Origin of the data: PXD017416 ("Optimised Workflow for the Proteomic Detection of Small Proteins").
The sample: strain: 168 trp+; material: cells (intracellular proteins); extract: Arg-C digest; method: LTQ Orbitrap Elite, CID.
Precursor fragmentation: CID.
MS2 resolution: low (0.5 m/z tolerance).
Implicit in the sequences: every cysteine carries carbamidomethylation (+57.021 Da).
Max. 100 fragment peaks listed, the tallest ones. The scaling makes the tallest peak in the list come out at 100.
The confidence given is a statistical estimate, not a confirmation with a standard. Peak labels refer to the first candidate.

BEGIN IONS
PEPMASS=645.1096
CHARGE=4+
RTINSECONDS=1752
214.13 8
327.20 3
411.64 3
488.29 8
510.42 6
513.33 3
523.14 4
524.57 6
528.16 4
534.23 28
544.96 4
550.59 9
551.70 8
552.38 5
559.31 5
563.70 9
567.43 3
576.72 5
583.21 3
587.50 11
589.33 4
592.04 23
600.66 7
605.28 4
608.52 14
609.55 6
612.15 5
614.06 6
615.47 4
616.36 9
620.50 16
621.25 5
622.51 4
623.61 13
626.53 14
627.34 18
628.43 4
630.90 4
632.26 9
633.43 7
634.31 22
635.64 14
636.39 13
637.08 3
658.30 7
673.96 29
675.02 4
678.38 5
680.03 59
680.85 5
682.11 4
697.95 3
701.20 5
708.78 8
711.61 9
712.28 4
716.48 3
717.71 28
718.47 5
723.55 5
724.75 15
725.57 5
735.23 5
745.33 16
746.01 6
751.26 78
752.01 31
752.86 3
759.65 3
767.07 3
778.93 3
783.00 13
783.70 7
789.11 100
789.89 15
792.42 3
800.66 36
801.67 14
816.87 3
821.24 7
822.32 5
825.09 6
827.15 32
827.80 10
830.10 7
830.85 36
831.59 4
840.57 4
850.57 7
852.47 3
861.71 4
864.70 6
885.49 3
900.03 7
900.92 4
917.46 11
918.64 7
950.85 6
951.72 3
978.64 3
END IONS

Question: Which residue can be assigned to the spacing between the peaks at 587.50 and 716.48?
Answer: That is a gap of 128.98, so it matches glutamate (E) (residue mass 129.04).

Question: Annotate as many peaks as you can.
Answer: b2+ = 214.13, b3+ = 327.20, y4+ = 488.29, y16+++ = 534.23, y5+ = 587.50, y12++ = 608.52, b12-H2O++ = 623.61, b12++ = 632.26, y19+++ = 634.31, b6+ = 678.38, y20+++ = 680.03, y6+ = 716.48, y21+++ = 717.71, y22+++ = 751.26, y15++ = 752.01, y23+++ = 789.11, y16++ = 800.66, y24+++ = 827.15, b16++ = 830.85, y9+ = 917.46, y9+ isotope = 918.64, b9+ = 978.64

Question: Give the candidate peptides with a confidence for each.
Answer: VNITIHTAKPGMVIGKGGSEVEALR (high, 99%)

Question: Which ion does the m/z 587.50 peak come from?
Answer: m/z 587.50 is assigned as y5+, that is, the last 5 residues (VEALR), charge 1+.

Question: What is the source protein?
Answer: Small ribosomal subunit protein uS3 (rpsC, P21465), residues 63 to 87.

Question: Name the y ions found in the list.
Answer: y4, y5, y6, y9, y12, y15, y16, y19, y20, y21, y22, y23 and y24.

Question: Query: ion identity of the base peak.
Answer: The identity of the m/z 789.11 peak is y23+++: the last 23 residues (ITIHTAKPGMVIGKGGSEVEALR), charge 3+.